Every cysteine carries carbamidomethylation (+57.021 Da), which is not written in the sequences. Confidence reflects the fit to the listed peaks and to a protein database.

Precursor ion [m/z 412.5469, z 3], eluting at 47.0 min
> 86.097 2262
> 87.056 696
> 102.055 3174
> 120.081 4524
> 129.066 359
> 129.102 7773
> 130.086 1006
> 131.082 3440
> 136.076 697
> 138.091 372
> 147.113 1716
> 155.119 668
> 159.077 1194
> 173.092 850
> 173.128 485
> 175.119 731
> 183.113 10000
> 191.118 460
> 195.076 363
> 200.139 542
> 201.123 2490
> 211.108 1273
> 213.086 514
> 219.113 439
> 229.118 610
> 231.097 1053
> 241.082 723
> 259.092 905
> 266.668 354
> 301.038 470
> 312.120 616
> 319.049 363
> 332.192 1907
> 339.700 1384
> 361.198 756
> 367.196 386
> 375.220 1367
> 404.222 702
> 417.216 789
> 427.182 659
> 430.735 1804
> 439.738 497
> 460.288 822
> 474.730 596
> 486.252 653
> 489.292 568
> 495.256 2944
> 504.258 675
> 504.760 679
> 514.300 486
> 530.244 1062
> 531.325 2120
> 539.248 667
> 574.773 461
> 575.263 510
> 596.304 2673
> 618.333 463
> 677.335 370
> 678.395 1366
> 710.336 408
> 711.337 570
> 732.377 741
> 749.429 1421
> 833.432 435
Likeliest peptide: EVEEAFAKGQK
Estimated confidence: 99%
Monoisotopic mass: 1234.6194 Da | Mass error: -0.4 ppm | Share of listed intensity explained: 49% | Species: Staphylococcus aureus | Observed mass: 1234.619 Da
Annotated peaks: 102.055 (a1); 120.081 (F immonium); 129.102 (y1-H2O); 130.086 (y1-NH3); 138.091 (y2++); 147.113 (y1); 201.123 (a2); 211.108 (b2-H2O); 229.118 (b2); 332.192 (y3); 339.700 (y6++); 375.220 (y7++); 430.735 (y8-H2O++); 439.738 (y8++); 460.288 (y4); 495.256 (y9-H2O++); 504.258 (y9++); 504.760 (y9++ 13C); 514.300 (y5-NH3); 531.325 (y5); 678.395 (y6); 749.429 (y7)

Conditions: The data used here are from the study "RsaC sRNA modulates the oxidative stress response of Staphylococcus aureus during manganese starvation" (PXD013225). Species sampled: Staphylococcus aureus. Digested with trypsin.